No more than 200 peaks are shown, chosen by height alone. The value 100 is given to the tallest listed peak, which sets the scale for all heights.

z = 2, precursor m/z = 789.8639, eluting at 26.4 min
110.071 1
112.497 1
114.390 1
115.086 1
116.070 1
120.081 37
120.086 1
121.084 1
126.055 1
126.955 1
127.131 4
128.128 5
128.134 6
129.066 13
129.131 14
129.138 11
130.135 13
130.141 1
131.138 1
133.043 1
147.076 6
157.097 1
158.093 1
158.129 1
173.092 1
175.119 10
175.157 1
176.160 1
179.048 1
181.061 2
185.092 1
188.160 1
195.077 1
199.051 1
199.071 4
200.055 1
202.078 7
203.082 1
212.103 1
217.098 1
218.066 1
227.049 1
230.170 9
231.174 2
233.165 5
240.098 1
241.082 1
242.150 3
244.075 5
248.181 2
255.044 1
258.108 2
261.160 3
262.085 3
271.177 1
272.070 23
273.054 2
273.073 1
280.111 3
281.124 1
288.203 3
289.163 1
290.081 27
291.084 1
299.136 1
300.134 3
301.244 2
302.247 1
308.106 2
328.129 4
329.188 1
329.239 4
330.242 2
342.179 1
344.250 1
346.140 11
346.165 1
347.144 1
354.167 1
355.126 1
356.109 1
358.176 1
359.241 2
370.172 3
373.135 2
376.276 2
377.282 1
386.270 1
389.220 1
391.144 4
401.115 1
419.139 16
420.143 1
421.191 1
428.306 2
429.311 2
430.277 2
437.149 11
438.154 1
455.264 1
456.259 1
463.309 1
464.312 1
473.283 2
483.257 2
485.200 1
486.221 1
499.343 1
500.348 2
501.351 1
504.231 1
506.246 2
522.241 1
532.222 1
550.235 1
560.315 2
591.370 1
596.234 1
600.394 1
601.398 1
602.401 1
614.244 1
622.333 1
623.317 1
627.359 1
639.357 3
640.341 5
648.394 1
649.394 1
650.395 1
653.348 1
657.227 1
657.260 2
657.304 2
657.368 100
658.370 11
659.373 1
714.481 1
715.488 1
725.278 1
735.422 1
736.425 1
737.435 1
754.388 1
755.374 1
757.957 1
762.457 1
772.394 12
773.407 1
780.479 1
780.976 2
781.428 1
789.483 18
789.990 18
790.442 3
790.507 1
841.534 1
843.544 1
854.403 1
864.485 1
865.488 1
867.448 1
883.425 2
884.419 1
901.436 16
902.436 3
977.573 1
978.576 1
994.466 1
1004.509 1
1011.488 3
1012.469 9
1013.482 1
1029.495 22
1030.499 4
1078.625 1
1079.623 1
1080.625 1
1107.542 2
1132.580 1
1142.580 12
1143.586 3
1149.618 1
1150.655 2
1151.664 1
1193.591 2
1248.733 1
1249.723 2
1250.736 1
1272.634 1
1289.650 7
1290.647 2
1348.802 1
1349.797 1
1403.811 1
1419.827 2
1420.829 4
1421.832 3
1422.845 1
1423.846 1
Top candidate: EC[+57.0215]FLQEDPSNAIR, 0.99
Modified residues: carbamidomethylation on C2
Formula: C66H103N19O24S
Calculated mass: 1577.7144 Da
Precursor mass error: -0.7 ppm
Residues the ladder does not order: E1-C2
What each peak is:
mz,ion
120.081,Imm-F
121.084,Imm-F iso1
127.131,tag reporter
128.128,tag reporter
128.134,tag reporter
129.131,tag reporter
129.138,tag reporter
130.135,tag reporter
130.141,tag reporter
131.138,tag reporter
133.043,Imm-C(cam)
157.097,internal-PS-CO
158.093,y1-NH3
175.119,y1
185.092,internal-PS
233.165,internal-FL-CO
240.098,internal-QE-H2O
242.150,internal-LQ
258.108,internal-QE
261.160,internal-FL
262.085,a2
271.177,y2-NH3
272.070,b2-H2O
273.073,b2-H2O iso1
280.111,internal-C[+57.0215]F-CO
281.124,internal-PSN-H2O
288.203,y2
290.081,b2
291.084,b2 iso1
299.136,internal-PSN
308.106,internal-C[+57.0215]F
329.188,y6²⁺
355.126,internal-QED-H2O
359.241,y3
370.172,internal-PSNA
373.135,internal-QED
389.220,internal-FLQ
419.139,b3-H2O
420.143,b3-H2O iso1
421.191,internal-C[+57.0215]FL
437.149,b3
438.154,b3 iso1
456.259,y4-NH3
473.283,y4
483.257,internal-PSNAI
486.221,internal-LQED
506.246,y9-H2O²⁺
522.241,a4
532.222,b4-H2O
550.235,b4
560.315,y5
639.357,y6-H2O
640.341,y6-NH3
657.368,y6
658.370,y6 iso1
659.373,y6 iso2
754.388,y7-H2O
755.374,y7-NH3
772.394,y7
883.425,y8-H2O
901.436,y8
902.436,y8 iso1
1011.488,y9-H2O
1012.469,y9-NH3
1029.495,y9
1030.499,y9 iso1
1142.580,y10
1143.586,y10 iso1
1289.650,y11
1290.647,y11 iso1

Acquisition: The biological source of the sample is Chryseobacterium sp. P567. Conditions of this sample: strain: WX1; material: cells; time: 24 h; medium: doxycycline degradation medium. Proteins were cut into peptides with trypsin. Instrument = Orbitrap Exploris 480; fragmentation = HCD.